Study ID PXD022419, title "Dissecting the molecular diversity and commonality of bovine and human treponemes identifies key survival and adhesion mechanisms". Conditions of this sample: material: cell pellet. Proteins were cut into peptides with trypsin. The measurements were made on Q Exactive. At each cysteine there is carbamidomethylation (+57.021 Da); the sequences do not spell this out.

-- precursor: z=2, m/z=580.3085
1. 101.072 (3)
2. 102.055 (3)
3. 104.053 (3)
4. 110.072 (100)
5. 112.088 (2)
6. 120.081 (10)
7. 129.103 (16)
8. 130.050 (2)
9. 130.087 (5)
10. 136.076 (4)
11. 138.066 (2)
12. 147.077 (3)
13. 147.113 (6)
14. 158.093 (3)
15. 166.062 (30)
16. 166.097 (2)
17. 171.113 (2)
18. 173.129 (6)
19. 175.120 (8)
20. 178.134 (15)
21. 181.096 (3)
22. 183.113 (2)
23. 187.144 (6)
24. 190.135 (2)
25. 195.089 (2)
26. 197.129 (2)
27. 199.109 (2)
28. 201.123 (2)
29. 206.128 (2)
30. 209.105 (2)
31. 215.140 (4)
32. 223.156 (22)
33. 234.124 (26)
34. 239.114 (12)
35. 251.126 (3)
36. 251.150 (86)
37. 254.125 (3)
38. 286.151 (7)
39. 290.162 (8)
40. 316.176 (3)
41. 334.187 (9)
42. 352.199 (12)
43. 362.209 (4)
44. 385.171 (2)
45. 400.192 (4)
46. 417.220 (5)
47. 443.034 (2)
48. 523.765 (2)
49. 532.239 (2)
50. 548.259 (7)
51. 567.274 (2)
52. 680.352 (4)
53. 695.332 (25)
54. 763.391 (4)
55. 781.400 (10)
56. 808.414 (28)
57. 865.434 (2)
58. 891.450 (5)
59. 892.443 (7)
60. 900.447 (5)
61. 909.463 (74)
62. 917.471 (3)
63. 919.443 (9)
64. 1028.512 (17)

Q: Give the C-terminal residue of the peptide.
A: That is glutamine (Q).

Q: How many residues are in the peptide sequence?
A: It contains 9 residues.

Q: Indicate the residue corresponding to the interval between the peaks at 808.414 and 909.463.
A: For a gap of 101.049, the match is threonine (T), with residue mass 101.048.

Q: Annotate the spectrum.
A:
- y1 +Q, 147.077
- y3 +NR, 417.220
- y4 +M, 548.259
- y5 +F, 695.332
- y6 +L, 808.414
- y7 +T, 909.463
- y8 2+ +H, 523.765
- b2 +LH, 251.150
- b3 +T, 352.199
- y1-NH3, 130.050
- y2-NH3, 286.151
- y3-NH3, 400.192
- y7-H2O, 891.450
- y7-NH3, 892.443
- y8-H2O, 1028.512
- b3-H2O, 334.187
- a2, 223.156
- int(TL-CO), 187.144
- int(TL-H2O), 197.129
- int(TL), 215.140
- int(HT), 239.114
- int(TLF), 362.209
- immonium Q, 101.072
- immonium M, 104.053
- immonium H, 110.072
- immonium R-NH3, 112.088
- immonium F, 120.081

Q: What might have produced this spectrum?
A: LHTLFMNRQ, probability 99%

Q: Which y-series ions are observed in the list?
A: y1, y3, y4, y5, y6, y7 and y8.

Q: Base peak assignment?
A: m/z 110.072 is immonium H: the immonium ion of histidine.